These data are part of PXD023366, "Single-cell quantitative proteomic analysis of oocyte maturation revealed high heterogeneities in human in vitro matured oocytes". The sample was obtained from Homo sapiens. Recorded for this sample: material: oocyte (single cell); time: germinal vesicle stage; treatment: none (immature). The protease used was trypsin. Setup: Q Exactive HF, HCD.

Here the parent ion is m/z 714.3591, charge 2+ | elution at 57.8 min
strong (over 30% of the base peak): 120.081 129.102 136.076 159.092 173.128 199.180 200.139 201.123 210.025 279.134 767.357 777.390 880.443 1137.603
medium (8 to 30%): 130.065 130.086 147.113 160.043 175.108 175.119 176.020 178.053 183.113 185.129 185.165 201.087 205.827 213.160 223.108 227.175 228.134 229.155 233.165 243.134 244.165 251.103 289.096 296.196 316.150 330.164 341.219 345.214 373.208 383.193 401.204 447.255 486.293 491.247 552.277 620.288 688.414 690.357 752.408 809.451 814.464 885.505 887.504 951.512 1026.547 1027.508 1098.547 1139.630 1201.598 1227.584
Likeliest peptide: SLEAFIFETQDK (prob. 0.99)
Calculated mass: 1426.6980 Da
Precursor error: +3.9 ppm
Cleavages seen: 8 of 11
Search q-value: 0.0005
Protein match: Hypoxia up-regulated protein 1 (HYOU1, Q9Y4L1)
Position in protein: 742-753
Taxon: Homo sapiens
Observed mass: 1426.704 Da
Order not shown by the fragments: S1-L2, T9-D11
Annotated peaks:
120.081	Imm-F
129.102	y1-H2O
130.086	y1-NH3
147.113	y1
173.128	a2
183.113	b2-H2O
201.123	b2
330.164	b3
373.208	a4
383.193	b4-H2O
401.204	b4
491.247	y4
620.288	y5
767.357	y6
880.443	y7
1027.508	y8
1098.547	y9
1227.584	y10